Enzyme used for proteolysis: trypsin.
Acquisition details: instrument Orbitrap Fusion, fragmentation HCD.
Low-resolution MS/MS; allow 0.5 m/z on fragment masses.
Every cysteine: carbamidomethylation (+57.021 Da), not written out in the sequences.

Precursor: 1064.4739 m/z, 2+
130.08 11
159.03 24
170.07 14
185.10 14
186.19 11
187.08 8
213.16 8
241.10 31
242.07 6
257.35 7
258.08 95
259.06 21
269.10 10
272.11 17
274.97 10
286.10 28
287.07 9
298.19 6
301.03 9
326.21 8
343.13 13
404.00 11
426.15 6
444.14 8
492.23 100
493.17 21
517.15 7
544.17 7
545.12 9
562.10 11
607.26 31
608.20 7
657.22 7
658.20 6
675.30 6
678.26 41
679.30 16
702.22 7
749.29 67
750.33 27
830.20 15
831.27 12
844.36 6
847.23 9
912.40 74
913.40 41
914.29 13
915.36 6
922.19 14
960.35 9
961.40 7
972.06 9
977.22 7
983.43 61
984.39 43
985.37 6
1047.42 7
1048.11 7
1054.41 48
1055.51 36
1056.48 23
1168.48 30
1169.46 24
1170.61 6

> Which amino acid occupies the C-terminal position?
Arginine, symbol R.

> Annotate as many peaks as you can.
185.10 is y1 +R(+10), 272.11 is y2 +S, 492.23 is y4 +GY, 607.26 is y5 +D, 678.26 is y6 +A, 749.29 is y7 +A, 912.40 is y8 +Y, 983.43 is y9 +A, 1054.41 is y10 +A, 1168.48 is y11 +N, 922.19 is y17++, 286.10 is b2 +WV, 343.13 is b3 +G, 444.14 is b4 +T, 847.23 is b7 +CNE, 960.35 is b8 +L, 269.10 is b2-NH3, 426.15 is b4-H2O, 830.20 is b7-NH3, 258.08 is a2, 493.17 is y4 iso1, 608.20 is y5 iso1, 679.30 is y6 iso1, 750.33 is y7 iso1, 913.40 is y8 iso1, 961.40 is b8 iso1, 984.39 is y9 iso1, 1169.46 is y11 iso1

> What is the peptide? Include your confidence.
WVGTCNELNAAYAADGYSR(+10)
Confidence in the match: 0.99